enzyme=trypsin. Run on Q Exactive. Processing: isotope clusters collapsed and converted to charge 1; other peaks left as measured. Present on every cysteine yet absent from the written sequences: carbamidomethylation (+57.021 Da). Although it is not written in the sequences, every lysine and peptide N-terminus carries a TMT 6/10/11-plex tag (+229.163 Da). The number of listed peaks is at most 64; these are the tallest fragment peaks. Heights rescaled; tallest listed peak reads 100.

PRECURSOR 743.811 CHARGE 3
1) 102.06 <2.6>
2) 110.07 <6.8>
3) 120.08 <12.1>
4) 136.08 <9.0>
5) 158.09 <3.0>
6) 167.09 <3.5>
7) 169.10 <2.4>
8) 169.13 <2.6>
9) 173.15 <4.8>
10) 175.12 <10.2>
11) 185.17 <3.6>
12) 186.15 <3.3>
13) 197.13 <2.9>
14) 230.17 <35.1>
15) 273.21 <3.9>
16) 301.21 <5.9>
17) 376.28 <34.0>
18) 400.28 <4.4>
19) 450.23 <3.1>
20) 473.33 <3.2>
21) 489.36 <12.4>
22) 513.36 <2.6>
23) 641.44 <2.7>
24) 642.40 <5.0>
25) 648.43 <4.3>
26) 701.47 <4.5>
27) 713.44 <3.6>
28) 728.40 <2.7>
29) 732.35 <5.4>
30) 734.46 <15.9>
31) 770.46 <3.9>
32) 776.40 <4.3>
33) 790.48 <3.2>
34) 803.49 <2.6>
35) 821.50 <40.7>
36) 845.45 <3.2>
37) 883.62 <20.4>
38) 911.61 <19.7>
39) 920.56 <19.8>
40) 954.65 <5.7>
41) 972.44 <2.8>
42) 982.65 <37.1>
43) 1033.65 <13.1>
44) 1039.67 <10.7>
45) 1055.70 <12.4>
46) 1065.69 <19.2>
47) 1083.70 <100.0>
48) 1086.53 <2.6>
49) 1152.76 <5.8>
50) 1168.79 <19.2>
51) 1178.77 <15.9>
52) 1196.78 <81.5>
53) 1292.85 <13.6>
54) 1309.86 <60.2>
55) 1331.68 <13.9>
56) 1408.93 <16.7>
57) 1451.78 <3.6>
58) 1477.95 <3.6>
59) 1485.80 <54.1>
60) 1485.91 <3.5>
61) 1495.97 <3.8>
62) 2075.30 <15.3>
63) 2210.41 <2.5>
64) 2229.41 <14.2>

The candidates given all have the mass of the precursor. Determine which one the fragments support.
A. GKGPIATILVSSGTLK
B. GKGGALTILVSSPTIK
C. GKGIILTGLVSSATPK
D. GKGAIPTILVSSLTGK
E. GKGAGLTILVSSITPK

GKGPIATILVSSGTLK, choice A.

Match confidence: 0.99
Peak identities:
- whole tag, 230.17
- y1, 376.28
- y2, 489.36
- b3, 701.47
- y5, 734.46
- y6-H2O, 803.49
- y6, 821.50
- a5, 883.62
- b5, 911.61
- y7, 920.56
- a6, 954.65
- b6, 982.65
- y8, 1033.65
- a7, 1055.70
- b7-H2O, 1065.69
- b7, 1083.70
- a8, 1168.79
- b8-H2O, 1178.77
- b8, 1196.78
- b9, 1309.86
- b10, 1408.93
- b11-H2O, 1477.95
- b11, 1495.97
- precursor, 2229.41